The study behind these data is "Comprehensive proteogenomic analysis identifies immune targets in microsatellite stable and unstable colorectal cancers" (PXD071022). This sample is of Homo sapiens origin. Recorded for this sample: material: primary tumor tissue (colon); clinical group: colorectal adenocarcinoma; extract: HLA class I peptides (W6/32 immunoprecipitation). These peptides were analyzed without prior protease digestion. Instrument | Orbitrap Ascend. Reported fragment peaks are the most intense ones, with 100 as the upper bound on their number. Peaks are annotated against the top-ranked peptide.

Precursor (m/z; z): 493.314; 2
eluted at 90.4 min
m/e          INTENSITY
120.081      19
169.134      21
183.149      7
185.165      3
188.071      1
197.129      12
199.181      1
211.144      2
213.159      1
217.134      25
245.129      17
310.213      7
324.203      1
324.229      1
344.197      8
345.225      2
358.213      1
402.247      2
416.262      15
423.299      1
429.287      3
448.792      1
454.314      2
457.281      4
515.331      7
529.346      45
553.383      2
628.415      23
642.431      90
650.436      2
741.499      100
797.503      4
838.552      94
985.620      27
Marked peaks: y3 = 345.225; y4 = 416.262; y5 = 529.346; y6 = 642.431; y7 = 741.499; y8 = 838.552; b2 = 245.129; b3 = 344.197; b4 = 457.281; b7 = 797.503; b8++ = 448.792; a2 = 217.134; a4 = 429.287; precursor = 985.620; PV-CO internal = 169.134; VI-CO internal = 185.165; PV internal = 197.129; VI internal = 213.159; PVI internal = 310.213; PVIL internal = 423.299; ILAR internal = 454.314; PVILAR internal = 650.436; F immonium = 120.081
Proposed peptide: FPVILARVA
Chance of being right: 99%
PTMs: none; Intensity explained: 91%; Bonds covered: 8 of 8; From protein: Leptin receptor gene-related protein (LEPROT, O15243); Location: 84-92; Taxon: Homo sapiens; Order not fixed by the main ion series: none